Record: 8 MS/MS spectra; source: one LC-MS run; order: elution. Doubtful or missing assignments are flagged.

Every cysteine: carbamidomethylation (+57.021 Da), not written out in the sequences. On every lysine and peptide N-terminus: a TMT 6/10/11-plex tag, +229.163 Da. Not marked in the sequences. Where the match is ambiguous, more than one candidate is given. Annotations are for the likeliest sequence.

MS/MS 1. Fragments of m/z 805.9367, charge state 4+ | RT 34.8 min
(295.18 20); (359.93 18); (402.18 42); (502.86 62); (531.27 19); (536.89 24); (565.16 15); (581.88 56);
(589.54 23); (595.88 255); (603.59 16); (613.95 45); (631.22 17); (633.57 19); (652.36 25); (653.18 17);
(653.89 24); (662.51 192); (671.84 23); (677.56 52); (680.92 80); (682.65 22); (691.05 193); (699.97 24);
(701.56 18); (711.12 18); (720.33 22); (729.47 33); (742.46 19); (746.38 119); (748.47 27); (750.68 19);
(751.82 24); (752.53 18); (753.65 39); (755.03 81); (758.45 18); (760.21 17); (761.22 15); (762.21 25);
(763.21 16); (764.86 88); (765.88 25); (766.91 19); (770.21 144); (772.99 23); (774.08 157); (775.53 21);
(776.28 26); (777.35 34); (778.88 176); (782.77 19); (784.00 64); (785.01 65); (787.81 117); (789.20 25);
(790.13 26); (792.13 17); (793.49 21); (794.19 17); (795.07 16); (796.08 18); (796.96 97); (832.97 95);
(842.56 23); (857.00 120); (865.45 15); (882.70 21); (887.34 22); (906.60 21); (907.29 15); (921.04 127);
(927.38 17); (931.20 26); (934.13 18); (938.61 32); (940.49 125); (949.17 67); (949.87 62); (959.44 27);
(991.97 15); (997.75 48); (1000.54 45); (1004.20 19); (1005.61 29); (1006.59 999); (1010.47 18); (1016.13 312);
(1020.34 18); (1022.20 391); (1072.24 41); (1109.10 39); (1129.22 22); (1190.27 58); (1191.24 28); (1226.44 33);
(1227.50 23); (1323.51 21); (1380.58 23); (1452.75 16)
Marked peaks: none
Suggested sequence: not identified

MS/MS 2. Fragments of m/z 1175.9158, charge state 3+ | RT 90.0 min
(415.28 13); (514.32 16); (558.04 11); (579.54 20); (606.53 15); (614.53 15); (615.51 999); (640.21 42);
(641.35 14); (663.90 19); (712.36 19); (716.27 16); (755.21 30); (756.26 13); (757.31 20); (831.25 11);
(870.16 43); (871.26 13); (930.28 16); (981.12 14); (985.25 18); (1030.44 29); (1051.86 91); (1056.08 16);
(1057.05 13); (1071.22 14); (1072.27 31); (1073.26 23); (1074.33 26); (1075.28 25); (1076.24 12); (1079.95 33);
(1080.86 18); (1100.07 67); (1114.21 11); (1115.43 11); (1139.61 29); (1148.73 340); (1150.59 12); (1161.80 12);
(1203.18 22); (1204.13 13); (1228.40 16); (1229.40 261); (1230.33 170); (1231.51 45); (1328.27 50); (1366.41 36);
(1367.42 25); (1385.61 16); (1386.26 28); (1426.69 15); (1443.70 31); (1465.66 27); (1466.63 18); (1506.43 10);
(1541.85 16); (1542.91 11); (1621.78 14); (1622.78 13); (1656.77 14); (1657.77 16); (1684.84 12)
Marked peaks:
ion	m/z
y5	640.21
y6 +D	755.21
y7 +D	870.16
y10 +FAD	1203.18
y11 +Y	1366.41
y12 +V	1465.66
y19++	1051.86
y20++ +P	1100.07
y21++ +P	1148.73
b9	1229.40
b9++	615.51
b18++	1030.44
b19++ +V	1079.95
b23++	1328.27
b25++ +DD	1443.70
y21-H2O++	1139.61
y5 isotope	641.35
y6 isotope	756.26
y7 isotope	871.26
y10 isotope	1204.13
b9 isotope	1230.33
y11 isotope	1367.42
y12 isotope	1466.63
Suggested sequence: GGAVGGEKDPPPPGTQGVVYFADDDNTYSR isolated at M+1, probability 0.90

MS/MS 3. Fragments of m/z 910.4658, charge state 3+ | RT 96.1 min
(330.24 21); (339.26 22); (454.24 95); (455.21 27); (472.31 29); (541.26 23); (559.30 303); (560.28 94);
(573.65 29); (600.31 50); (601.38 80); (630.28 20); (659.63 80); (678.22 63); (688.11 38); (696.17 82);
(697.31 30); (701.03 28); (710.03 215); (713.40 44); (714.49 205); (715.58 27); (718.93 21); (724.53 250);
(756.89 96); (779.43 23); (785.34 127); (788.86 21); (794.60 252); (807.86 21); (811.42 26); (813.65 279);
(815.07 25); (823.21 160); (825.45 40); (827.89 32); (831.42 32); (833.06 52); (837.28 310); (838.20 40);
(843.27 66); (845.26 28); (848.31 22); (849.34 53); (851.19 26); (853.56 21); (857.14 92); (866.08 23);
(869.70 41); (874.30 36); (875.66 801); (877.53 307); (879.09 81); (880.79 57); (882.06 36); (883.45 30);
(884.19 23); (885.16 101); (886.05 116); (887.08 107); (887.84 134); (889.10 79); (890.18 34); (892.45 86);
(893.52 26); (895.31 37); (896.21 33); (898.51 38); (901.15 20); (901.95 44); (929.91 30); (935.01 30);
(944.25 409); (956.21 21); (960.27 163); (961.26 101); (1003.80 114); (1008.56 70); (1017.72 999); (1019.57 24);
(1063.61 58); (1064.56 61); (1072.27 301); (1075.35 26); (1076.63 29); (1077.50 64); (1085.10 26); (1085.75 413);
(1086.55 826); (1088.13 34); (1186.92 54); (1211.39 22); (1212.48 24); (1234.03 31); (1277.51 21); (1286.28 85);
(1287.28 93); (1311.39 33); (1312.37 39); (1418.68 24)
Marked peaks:
ion	m/z
y6	559.30
y7 +H	696.17
y8 +F	843.27
b3 +QGG	472.31
b5 +AS	630.28
b8 +QSD	960.27
b10 +KT	1418.68
b10++	710.03
b12++ +PE	823.21
b13++ +E	887.84
b14++ +L	944.25
b15++ +F	1017.72
b16++ +H	1086.55
b16+++	724.53
b17+++ +P	756.89
b18+++ +L	794.60
b19+++ +G	813.65
b20+++ +A	837.28
b21+++ +D	875.66
y6-H2O	541.26
y8-H2O	825.45
b3-H2O	454.24
a1	330.24
y6 isotope	560.28
y7 isotope	697.31
b8 isotope	961.26
Suggested sequence: QGGASQSDKTPEELFHPLGADS, probability 0.99

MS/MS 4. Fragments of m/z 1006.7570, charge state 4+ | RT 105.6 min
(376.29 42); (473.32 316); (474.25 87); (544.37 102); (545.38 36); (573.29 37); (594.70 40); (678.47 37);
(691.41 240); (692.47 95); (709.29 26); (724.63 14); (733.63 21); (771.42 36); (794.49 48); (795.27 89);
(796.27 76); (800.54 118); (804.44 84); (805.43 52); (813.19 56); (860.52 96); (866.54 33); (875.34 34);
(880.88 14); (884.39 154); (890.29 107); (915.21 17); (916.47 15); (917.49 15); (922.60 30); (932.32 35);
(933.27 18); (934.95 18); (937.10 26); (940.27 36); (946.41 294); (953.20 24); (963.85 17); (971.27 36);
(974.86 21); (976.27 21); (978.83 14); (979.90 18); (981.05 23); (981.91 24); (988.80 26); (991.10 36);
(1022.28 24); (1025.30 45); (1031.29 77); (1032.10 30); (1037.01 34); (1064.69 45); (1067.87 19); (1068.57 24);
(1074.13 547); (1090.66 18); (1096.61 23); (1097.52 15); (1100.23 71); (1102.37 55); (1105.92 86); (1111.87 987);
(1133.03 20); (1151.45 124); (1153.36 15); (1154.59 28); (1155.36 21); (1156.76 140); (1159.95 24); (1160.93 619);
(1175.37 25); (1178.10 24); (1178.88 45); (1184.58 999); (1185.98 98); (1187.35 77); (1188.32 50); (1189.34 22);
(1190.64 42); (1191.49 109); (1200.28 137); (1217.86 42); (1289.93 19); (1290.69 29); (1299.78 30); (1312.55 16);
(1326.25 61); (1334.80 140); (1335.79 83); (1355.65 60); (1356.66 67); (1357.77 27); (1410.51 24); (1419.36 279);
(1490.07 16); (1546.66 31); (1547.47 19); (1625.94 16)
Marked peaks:
ion	m/z
y1 +K	376.29
y2 +P	473.32
y3 +A	544.37
y4 +F	691.41
y5 +L	804.44
y11	1355.65
y22++	1217.86
b3 +VED	573.29
b12++	795.27
b18++	1100.23
b19++ +L	1156.76
b20++ +S	1200.28
b20+++	800.54
b23++ +PTA	1334.80
b23+++	890.29
b25+++ +PA	946.41
b29+++	1074.13
b30+++ +L	1111.87
b31+++ +F	1160.93
b32+++ +A	1184.58
b20-NH3++ or b20-H2O++	1191.49
y2 isotope	474.25
y4 isotope	692.47
y5 isotope	805.43
Suggested sequence: VEDATEREEEGDEGGQTHLSPTAPAPSAQLFAPK isolated at M+1, probability 0.90

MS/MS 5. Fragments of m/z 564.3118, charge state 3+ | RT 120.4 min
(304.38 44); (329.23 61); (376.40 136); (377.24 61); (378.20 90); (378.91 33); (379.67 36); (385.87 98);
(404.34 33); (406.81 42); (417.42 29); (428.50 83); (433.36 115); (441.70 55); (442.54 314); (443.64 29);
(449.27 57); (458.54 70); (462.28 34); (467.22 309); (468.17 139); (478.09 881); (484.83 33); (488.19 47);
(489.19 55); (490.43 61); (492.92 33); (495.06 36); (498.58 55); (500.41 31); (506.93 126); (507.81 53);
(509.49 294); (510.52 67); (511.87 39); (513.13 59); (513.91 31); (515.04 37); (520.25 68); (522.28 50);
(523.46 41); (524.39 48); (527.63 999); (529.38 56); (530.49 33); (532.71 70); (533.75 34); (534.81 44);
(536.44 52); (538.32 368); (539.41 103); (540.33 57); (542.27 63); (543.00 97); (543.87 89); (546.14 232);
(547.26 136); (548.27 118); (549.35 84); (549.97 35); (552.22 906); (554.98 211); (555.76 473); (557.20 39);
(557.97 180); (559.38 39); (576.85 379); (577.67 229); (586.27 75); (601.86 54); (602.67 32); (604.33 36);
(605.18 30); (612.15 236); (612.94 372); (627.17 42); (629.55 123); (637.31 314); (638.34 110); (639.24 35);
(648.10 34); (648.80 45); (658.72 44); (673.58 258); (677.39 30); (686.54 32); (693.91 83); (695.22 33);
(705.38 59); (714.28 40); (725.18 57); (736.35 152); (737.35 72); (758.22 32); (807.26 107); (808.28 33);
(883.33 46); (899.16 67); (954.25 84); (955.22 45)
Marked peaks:
ion	m/z
y3 +YER	467.22
y4 +A	538.32
y5 +V	637.31
y6 +V	736.35
y9++ +PLA	509.49
b1 +V	329.23
b3 +PC	586.27
b5++ +SP	385.87
b6++ +L	442.54
b7++ +A	478.09
b8++ +V	527.63
b9++ +V	576.85
b11++ +AY	693.91
y4-H2O	520.25
b6-H2O++	433.36
precursor-H2O+++	557.97
y4 isotope	539.41
y5 isotope	638.34
y6 isotope	737.35
Suggested sequence: VPCSPLAVVAYER isolated at M+1, probability 0.99

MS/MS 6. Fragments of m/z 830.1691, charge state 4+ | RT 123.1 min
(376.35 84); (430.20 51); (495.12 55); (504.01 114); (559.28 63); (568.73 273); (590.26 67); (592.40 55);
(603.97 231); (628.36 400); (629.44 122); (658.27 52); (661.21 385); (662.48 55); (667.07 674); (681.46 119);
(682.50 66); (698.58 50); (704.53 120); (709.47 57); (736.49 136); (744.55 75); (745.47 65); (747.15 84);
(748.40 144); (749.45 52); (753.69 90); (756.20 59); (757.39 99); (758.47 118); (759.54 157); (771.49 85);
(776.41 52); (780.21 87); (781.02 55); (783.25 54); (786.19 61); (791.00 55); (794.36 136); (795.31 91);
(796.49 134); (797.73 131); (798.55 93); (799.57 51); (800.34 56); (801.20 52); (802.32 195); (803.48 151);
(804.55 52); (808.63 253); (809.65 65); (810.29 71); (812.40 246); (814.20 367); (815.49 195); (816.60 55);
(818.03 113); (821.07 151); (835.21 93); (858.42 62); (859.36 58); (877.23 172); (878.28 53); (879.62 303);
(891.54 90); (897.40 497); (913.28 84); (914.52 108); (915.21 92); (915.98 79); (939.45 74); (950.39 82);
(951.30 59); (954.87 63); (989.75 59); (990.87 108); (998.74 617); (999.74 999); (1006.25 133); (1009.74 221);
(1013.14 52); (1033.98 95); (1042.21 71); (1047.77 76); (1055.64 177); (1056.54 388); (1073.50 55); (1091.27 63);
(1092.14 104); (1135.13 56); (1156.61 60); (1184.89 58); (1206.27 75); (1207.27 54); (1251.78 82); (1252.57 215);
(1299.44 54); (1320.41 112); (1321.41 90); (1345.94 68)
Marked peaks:
ion	m/z
y6	628.36
y7 +W	814.20
y8 +V	913.28
y11 +QEE	1299.44
y13++ +TK	879.62
y14++ +A	915.21
y15++ +A	950.39
y16++ +P	998.74
y17++ +N	1056.54
y17+++	704.53
b3 +SSW	590.26
b4 +A	661.21
b5 +S	748.40
b6 +E	877.23
b7 +E	1006.25
b10 +EAN	1320.41
b13++ +PAA	780.21
b15++ +TK	1009.74
b16++ +Q	1073.50
y6 isotope	629.44
b5 isotope	749.45
b6 isotope	878.28
b10 isotope	1321.41
Suggested sequence: SSWASEEEANPAATKQEEVWPALGDR isolated at M+1, probability 0.90 / SSWASEEEAN[Deamidated]PAATKQEEVWPALGDR, probability 0.05

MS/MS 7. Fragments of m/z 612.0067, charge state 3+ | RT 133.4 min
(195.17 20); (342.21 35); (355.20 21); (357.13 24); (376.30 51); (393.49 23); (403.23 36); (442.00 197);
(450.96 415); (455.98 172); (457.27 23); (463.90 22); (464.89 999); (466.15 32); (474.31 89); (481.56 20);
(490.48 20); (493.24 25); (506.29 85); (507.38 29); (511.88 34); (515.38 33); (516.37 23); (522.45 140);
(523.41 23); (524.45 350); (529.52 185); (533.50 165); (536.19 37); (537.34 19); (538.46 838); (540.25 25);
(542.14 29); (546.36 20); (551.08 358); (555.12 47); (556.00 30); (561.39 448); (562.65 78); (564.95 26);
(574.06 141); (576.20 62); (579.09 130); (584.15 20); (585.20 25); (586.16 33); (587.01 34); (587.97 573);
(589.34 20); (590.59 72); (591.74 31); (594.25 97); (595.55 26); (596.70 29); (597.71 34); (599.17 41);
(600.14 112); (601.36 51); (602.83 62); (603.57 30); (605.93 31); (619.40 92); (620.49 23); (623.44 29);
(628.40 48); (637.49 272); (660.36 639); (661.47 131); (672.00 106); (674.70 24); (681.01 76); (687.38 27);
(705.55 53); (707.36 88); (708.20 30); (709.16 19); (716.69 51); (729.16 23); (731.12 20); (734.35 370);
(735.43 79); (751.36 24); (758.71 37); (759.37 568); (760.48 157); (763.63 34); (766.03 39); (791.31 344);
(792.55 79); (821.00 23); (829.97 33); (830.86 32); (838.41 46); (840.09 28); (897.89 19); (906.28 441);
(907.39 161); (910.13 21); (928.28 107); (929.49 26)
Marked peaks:
ion	m/z
y3 +VER	403.23
y4 +A	474.31
y5 +S	561.39
y6 +V	660.36
y7 +V	759.37
y8 +F	906.28
y9++ +H	522.45
y10++ +G	551.08
b2 +YL	506.29
b3 +L	619.40
b4 +N[Deamidated]	734.35
b5 +G	791.31
b6 +H	928.28
b6++	464.89
b7++ +F	538.46
b8++ +V	587.97
b9++ +V	637.49
b7-H2O++	529.52
b10-H2O++	672.00
b11-H2O++	707.36
b2 isotope	507.38
b3 isotope	620.49
y6 isotope	661.47
b4 isotope	735.43
y7 isotope	760.48
y8 isotope	907.39
Suggested sequence: YLLN[Deamidated]GHFVVSAVER, probability 0.98

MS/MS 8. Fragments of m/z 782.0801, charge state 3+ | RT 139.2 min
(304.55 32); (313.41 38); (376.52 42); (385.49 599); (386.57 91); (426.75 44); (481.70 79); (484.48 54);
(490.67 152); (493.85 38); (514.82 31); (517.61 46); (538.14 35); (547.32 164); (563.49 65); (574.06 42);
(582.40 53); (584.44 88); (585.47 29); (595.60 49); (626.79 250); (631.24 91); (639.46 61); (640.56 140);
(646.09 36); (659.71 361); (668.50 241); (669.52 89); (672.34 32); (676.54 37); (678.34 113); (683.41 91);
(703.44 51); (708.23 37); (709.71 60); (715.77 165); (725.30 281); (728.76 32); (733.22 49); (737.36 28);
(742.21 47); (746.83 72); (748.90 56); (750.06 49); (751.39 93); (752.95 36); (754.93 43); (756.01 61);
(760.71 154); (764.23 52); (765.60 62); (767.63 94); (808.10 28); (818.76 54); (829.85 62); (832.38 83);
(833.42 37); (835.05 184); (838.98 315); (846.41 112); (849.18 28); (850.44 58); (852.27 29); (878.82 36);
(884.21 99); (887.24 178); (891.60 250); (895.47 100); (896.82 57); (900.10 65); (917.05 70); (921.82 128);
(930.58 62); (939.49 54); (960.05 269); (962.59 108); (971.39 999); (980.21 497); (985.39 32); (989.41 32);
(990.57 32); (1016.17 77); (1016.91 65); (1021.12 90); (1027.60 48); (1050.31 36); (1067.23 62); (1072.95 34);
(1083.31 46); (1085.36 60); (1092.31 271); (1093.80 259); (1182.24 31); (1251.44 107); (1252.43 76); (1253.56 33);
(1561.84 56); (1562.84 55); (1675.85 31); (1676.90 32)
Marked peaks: none
Suggested sequence: no reliable match

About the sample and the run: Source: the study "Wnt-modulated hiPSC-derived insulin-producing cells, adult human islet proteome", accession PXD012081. This one is from Homo sapiens. Conditions of this sample: run type: fraction series; material: hiPSC-derived pancreatic endocrine cells and adult pancreatic islets (mixed in TMT pool); extract: basic pH reversed-phase peptide fraction. The peptides come from proteins digested with trypsin. Spectra were recorded on Orbitrap Fusion using CID fragmentation. Low-resolution MS/MS; allow 0.5 m/z on fragment masses.